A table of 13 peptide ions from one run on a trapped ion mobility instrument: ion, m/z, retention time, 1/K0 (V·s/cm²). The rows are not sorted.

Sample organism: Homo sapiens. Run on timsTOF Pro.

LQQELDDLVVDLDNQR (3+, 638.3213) RT 78.8 min; 1/K0 = 0.918
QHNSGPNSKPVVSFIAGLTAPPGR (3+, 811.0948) RT 64.0 min; 1/K0 = 0.932
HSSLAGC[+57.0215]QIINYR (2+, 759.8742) RT 40.2 min; 1/K0 = 1.016
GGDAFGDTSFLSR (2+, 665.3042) RT 58.6 min; 1/K0 = 0.950
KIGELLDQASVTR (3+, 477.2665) RT 45.0 min; 1/K0 = 0.810
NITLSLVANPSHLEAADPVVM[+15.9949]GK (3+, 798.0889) RT 72.9 min; 1/K0 = 1.051
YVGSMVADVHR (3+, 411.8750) RT 33.2 min; 1/K0 = 0.761
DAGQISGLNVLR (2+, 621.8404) RT 59.8 min; 1/K0 = 0.942
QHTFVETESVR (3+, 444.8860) RT 27.7 min; 1/K0 = 0.783
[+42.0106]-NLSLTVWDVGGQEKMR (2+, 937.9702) RT 63.8 min; 1/K0 = 1.129
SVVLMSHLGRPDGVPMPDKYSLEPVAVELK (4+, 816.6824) RT 76.6 min; 1/K0 = 1.076
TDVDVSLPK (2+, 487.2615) RT 43.1 min; 1/K0 = 0.825
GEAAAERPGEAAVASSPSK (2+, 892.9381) RT 24.0 min; 1/K0 = 1.117